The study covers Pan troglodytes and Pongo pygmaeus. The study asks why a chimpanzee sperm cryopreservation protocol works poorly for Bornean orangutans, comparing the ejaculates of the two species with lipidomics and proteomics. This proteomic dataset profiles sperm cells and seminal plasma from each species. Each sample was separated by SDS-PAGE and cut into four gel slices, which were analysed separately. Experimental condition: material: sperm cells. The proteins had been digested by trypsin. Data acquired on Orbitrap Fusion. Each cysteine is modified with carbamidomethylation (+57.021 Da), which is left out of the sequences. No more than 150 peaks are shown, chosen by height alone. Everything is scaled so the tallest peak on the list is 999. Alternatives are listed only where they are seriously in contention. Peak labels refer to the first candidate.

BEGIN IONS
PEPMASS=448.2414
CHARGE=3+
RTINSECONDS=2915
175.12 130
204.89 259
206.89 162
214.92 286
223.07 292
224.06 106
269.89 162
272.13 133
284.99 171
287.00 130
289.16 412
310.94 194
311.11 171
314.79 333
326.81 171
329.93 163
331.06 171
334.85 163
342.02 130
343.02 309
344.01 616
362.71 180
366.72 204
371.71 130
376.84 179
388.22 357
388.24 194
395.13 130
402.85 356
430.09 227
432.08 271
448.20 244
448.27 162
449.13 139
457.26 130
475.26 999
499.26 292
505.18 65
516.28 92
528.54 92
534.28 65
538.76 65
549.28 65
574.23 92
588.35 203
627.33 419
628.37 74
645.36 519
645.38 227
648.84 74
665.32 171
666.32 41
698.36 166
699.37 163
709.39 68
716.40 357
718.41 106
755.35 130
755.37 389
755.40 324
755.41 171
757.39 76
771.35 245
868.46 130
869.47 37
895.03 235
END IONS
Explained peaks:
175.12,y1 +R
289.16,y3 +GG
388.22,y4 +V
475.26,y5 +S
588.35,y6 +L
645.36,y7 +G
716.40,y8 +A
499.26,b4
627.33,b5 +Q
698.36,b6 +A
755.37,b7 +G
868.46,b8 +L
272.13,y3-NH3
457.26,y5-H2O
869.47,b8 M+1
Best candidate: HTFLQAGLSVGGR
Confidence: very strong, 99%
Could also be: none found
Modifications: none | Chemical formula: C59H95N19O17 | Theoretical neutral mass: 1341.7153 Da | Share of listed intensity explained: 34% | Backbone bonds with an ion: 8 of 12 | Protein match: Profilin (PFN3, A0A2I3RE90) | Location: 57-69 | Taxon: Pan troglodytes | Neutral mass: 1341.702 Da | Stretches of unproven order: H1-L4